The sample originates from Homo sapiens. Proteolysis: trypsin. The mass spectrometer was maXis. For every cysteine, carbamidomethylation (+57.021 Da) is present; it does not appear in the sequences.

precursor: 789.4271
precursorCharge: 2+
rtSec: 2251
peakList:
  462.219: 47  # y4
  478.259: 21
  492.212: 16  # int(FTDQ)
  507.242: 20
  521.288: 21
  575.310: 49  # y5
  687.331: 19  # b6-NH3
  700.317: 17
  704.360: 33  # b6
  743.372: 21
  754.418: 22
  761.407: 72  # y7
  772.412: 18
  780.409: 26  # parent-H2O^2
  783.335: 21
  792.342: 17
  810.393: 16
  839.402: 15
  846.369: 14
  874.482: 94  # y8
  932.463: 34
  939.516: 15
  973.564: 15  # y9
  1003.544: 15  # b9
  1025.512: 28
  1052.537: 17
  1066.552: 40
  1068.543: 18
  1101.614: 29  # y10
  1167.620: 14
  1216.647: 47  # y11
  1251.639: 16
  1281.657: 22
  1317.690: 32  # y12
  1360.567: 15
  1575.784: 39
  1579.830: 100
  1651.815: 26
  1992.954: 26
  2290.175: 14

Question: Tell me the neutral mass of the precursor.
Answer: 1576.840 Da, the result of (m/z minus 1.00728) times 2.

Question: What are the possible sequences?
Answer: IFTDQVLSVLKGEE
Estimated confidence: firm
Not ruled out: none close

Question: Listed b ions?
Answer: b6 and b9.

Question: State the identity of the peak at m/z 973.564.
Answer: m/z 973.564 is labelled y9, which refers to the last 9 residues (VLSVLKGEE), charge 1+.

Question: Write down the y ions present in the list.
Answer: y4, y5, y7, y8, y9, y10, y11 and y12.

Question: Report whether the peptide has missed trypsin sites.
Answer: Count: 1. Location: after K11.